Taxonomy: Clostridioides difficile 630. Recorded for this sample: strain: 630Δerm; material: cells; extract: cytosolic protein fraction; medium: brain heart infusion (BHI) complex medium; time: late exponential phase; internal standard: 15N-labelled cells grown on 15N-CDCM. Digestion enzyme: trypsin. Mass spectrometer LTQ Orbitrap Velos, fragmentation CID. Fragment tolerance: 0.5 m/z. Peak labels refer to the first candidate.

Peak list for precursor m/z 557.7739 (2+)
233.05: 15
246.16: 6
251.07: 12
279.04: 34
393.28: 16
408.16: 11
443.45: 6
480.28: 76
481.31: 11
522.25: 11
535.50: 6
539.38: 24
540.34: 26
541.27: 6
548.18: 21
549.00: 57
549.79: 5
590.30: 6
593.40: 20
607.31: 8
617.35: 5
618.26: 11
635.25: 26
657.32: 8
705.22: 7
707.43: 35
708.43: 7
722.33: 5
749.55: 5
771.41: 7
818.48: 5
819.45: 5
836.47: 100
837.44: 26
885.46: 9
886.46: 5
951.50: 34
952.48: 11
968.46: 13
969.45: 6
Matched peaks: y2 at 246.16, y3 at 393.28, y4 at 480.28, y5 at 593.40, y6 at 707.43, y7 at 836.47, y8 at 951.50, b2 at 279.04, b3 at 408.16, b4 at 522.25, b5 at 635.25, b6 at 722.33, b8 at 968.46, y7-H2O at 818.48, y7-NH3 at 819.45, b5-H2O at 617.35, b5-NH3 at 618.26, b6-NH3 at 705.22, a2 at 251.07, a5 at 607.31, p-H2O++ at 549.00, y4 isotope at 481.31, y6 isotope at 708.43, y7 isotope at 837.44, y8 isotope at 952.48, b8 isotope at 969.45
Candidate: YDENISFVK
Match confidence: 99%
Other possibilities: none found
Modifications: none
Chemical formula: C51H75N11O17
Calculated monoisotopic mass: 1113.5342 Da
Precursor error: -0.9 ppm
Source protein: Nuclease SbcCD subunit C (sbcC, Q18AP3)
Organism: Clostridioides difficile
Observed mass: 1113.533 Da